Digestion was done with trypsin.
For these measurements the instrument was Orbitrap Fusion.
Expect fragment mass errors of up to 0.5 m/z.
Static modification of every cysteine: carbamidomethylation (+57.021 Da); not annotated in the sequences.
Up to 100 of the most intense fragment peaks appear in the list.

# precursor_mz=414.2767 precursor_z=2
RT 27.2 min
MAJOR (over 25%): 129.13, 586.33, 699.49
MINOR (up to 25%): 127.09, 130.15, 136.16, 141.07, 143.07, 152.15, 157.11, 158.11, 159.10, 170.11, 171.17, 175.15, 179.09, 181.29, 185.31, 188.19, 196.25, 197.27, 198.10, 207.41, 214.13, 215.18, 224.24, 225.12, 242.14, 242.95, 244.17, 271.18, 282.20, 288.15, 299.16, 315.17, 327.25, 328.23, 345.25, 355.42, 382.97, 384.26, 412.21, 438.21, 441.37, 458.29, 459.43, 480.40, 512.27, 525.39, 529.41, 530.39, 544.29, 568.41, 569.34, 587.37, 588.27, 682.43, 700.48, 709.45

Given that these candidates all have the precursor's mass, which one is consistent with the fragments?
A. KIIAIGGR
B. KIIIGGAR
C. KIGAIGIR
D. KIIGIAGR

Option C.

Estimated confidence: very high
Matched peaks:
* 175.15 = y1
* 288.15 = y2
* 345.25 = y3
* 458.29 = y4
* 529.41 = y5
* 586.33 = y6
* 699.49 = y7
* 242.14 = b2
* 299.16 = b3
* 157.11 = y1-H2O
* 158.11 = y1-NH3
* 328.23 = y3-NH3
* 441.37 = y4-NH3
* 569.34 = y6-NH3
* 224.24 = b2-H2O
* 282.20 = b3-NH3
* 214.13 = a2
* 459.43 = y4 isotope
* 530.39 = y5 isotope
* 587.37 = y6 isotope
* 700.48 = y7 isotope